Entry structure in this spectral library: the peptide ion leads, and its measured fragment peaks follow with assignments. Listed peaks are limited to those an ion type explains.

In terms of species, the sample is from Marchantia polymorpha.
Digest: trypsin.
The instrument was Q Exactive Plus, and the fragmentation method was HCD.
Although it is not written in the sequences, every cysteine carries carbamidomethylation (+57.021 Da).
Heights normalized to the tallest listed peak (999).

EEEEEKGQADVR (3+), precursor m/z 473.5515
101.071 53 immonium Q
102.055 371 a1
175.119 150 y1
231.097 185 a2
240.134 159 internal-EK-H2O
241.081 466 b2-H2O
257.160 29 y2-NH3
258.144 107 internal-EK
259.092 133 b2
274.187 999 y2
370.124 63 b3-H2O
378.703 31 y7-NH3^2
387.217 160 y7^2
389.213 132 y3
442.732 107 y8-H2O^2
451.738 90 y8^2
460.251 172 y4
507.254 160 y9-H2O^2
516.259 61 y9^2
571.287 33 y5-NH3
571.775 180 y10-H2O^2
580.780 99 y10^2
588.311 55 y5
628.304 59 y6-NH3
645.328 310 y6
773.427 41 y7
ID confidence: very high

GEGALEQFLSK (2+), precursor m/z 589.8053
101.071 362 immonium Q
102.055 222 immonium E
120.081 221 immonium F
129.066 155 internal-GA
129.102 248 y1-H2O
130.086 172 y1-NH3
147.112 282 y1
159.076 910 a2
173.128 275 internal-LS-CO
187.071 999 b2
201.123 245 internal-LS
215.139 195 internal-LE-CO
226.081 140 b3-H2O
234.144 533 y2
242.149 185 internal-GAL
243.133 216 internal-LE
244.092 991 b3
258.108 117 internal-EQ
287.134 478 a4
315.129 257 b4
347.227 267 y3
371.191 158 internal-LEQ
432.745 125 y7^2
494.296 312 y4
580.801 131 parent-H2O^2
605.325 136 y5-NH3
622.356 454 y5
733.385 161 y6-H2O
751.397 958 y6
864.480 860 y7
935.520 165 y8
992.538 863 y9
ID confidence: very high

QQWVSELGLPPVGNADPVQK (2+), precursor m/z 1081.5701
129.102 46 y1-H2O
147.112 32 y1
159.091 61 immonium W
239.113 41 b2-H2O
240.097 59 b2-NH3
257.123 140 b2
325.186 28 internal-PVQ
426.176 154 b3-NH3
443.200 86 b3
471.291 250 y4
501.247 126 internal-QWVS
524.260 55 b4-H2O
525.244 197 b4-NH3
542.270 59 b4
561.301 41 y11^2
586.317 30 y5
612.279 43 b5-NH3
740.333 35 b6-H2O
828.421 96 y8
871.425 29 b7
910.426 43 b8-H2O
911.420 72 b8-NH3
928.454 64 b8
1023.521 73 b9-H2O
1024.537 99 y10
1041.537 82 b9
1103.578 39 y11-H2O
1104.555 53 y11-NH3
1121.590 999 y11
1235.632 43 b11
1291.685 163 y13
1404.760 57 y14
1533.797 31 y15
1620.848 80 y16
ID confidence: very high